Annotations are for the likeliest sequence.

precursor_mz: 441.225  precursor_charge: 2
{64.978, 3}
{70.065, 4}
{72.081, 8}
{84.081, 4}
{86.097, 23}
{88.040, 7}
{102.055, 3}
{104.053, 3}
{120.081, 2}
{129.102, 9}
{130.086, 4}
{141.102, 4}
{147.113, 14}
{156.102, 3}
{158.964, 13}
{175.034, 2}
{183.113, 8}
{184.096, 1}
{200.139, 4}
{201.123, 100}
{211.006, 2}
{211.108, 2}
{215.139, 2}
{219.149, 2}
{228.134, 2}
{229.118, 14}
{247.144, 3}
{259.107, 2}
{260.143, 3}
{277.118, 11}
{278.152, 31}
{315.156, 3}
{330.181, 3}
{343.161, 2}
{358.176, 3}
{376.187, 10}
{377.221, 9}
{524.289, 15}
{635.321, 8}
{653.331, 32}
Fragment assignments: 147.113 is y1, 278.152 is y2, 377.221 is y3, 524.289 is y4, 653.331 is y5, 229.118 is b2, 129.102 is y1-H2O, 130.086 is y1-NH3, 260.143 is y2-H2O, 635.321 is y5-H2O, 211.108 is b2-H2O, 88.040 is a1, 201.123 is a2, 219.149 is internal-FV-CO, 247.144 is internal-FV, 259.107 is internal-EF-H2O, 277.118 is internal-EF, 358.176 is internal-EFV-H2O, 376.187 is internal-EFV, 72.081 is V immonium, 84.081 is K-NH3 immonium, 86.097 is L/I immonium, 102.055 is E immonium, 104.053 is M immonium, 120.081 is F immonium
Peptide candidates:
1. DLEFVMK, probability 0.98
PTMs: none; Formula: C40H64N8O12S; Calculated mass: 880.4364 Da; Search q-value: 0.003; From protein: histidine kinase (NVIE_026350, A0A060HK76); Protein positions: 635-641; Taxon: Nitrososphaera viennensis; Observed mass: 880.435 Da

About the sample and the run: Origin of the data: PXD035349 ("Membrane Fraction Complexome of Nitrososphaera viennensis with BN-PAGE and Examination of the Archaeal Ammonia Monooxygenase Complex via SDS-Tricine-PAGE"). The origin of the sample is Nitrososphaera viennensis EN76. The protease here was trypsin. Data acquired on Q Exactive HF. Processing: isotope clusters collapsed and converted to charge 1; other peaks left as measured.